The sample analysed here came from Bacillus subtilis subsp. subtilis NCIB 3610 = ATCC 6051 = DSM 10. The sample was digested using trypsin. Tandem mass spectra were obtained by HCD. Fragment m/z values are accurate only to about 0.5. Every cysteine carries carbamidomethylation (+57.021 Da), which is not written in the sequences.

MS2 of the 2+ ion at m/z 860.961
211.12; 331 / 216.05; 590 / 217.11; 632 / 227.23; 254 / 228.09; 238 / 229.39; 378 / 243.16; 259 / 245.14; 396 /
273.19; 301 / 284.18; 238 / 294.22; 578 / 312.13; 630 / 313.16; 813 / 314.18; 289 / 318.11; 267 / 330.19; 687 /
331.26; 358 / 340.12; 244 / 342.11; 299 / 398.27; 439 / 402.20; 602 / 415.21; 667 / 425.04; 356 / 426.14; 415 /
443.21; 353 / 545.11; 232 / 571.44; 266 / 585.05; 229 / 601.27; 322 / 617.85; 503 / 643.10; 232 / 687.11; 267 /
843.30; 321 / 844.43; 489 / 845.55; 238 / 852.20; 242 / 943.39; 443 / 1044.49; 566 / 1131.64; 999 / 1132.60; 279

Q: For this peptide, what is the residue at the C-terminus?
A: Lysine [K].

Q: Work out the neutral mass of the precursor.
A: 1719.907 Da = 2 × (m/z − 1.00728).

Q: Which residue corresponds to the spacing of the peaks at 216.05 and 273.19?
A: A difference of 57.14 is observed; it matches glycine (G), residue mass 57.02.

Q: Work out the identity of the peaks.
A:
ion	m/z
b2	216.05
y2-NH3	243.16
a3	245.14
b3	273.19
b4-H2O	312.13
y3-H2O or b4-NH3	313.16
b4	330.19
y4	402.20
a5	415.21
b5-NH3	426.14
b5	443.21
y8	844.43
y8 isotope	845.55
precursor-H2O²⁺	852.20
y9	943.39
y10	1044.49
y11	1131.64
y11 isotope	1132.60

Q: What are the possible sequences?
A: TNGGIFSTVDDLVAALK [almost certain]